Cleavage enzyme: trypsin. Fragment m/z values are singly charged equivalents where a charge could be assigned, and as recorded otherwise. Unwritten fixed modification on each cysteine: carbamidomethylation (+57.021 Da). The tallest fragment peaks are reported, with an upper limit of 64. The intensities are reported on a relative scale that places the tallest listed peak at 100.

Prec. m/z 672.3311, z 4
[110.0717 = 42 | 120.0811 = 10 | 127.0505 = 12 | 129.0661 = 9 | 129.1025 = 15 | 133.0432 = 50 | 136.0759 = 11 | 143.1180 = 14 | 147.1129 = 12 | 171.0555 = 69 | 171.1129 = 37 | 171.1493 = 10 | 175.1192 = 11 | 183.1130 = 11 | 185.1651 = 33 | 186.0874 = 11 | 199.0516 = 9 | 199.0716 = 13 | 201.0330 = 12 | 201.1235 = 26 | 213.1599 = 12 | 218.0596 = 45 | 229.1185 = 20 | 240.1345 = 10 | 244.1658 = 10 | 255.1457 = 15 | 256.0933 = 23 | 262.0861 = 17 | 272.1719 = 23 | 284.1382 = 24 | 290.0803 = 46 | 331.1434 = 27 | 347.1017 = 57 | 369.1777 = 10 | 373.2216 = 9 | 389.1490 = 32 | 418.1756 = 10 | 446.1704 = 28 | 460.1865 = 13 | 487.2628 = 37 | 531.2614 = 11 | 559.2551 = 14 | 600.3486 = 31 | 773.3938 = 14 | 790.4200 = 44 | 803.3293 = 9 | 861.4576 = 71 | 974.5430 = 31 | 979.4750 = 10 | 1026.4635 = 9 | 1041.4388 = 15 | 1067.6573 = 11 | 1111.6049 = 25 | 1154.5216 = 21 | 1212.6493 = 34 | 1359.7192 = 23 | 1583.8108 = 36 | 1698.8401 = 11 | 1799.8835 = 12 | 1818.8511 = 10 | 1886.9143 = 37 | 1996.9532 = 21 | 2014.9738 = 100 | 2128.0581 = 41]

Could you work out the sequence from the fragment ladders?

The precursor at m/z 672.3311, charge 4+, has a neutral mass of 2685.295 Da.

Reading from the C-terminal end, the y series starts at water plus a proton (19.018):
y1 175.1192: +156.1014 = R
y2 272.1719: +97.0527 = P
y3 373.2216: +101.0497 = T
y4 487.2628: +114.0412 = N
y5 600.3486: +113.0858 = L/I
y6 790.4200: +190.0714 = W(+3.99)
y7 861.4576: +71.0376 = A
y8 974.5430: +113.0854 = L/I
y9 1111.6049: +137.0619 = H
y10 1212.6493: +101.0444 = T
y11 1359.7192: +147.0699 = F
y13 1583.8108: +224.0916 = a gap (could be H + S, in either order)
y14 1698.8401: +115.0293 = D
y15 1799.8835: +101.0434 = T
y16 1886.9143: +87.0308 = S
y? 2014.9738: +128.0595 = a gap (could be Q, or A + G, in either order)
y? 2128.0581: +113.0843 = L/I
Delta mass, final y ion to intact peptide (MH+): 558.24 = residues left unassigned

b ladder, starting at 1.007 for a proton, read from the N-terminus:
b2 171.1129: +170.1056 = a gap (could be A + V, or G + L/I, in either order)
b3 331.1434: +160.0305 = C(+57.02)
b4 460.1865: +129.0431 = E
b5 559.2551: +99.0686 = V

These singly charged ions give only part of the sequence: [170.1056 Da]CEVL[128.0595 Da]STD[224.0916 Da]FTHLAW(+3.99)LNTPR. Each L may be isoleucine.

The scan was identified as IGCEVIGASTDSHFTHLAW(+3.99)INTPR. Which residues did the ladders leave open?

170.1056: IG, 170.106 by calculation
128.0595: GA, 128.059 by calculation
224.0916: SH, 224.091 by calculation
Its calculated mass is 2685.297 Da, and the precursor gives 2685.295.

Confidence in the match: 90%
Ions assigned: 110.0717 = imm(H); 120.0811 = imm(F); 129.0661 = int GA; 133.0432 = imm(C(cam)); 143.1180 = a2; 171.1129 = b2; 175.1192 = y1; 185.1651 = int VI-CO; 201.1235 = int EV-CO; 213.1599 = int VI; 218.0596 = int GC; 229.1185 = int EV; 255.1457 = y2-NH3; 262.0861 = int CE-CO; 272.1719 = y2; 290.0803 = int CE; 331.1434 = b3; 347.1017 = int GCE; 373.2216 = y3; 389.1490 = int CEV; 446.1704 = int GCEV; 460.1865 = b4; 487.2628 = y4; 531.2614 = a5; 559.2551 = b5; 600.3486 = y5; 773.3938 = y6-NH3; 790.4200 = y6; 861.4576 = y7; 974.5430 = y8; 979.4750 = y17++; 1111.6049 = y9; 1212.6493 = y10; 1359.7192 = y11; 1583.8108 = y13; 1698.8401 = y14; 1799.8835 = y15; 1886.9143 = y16; 1996.9532 = y18-H2O; 2014.9738 = y18; 2128.0581 = y19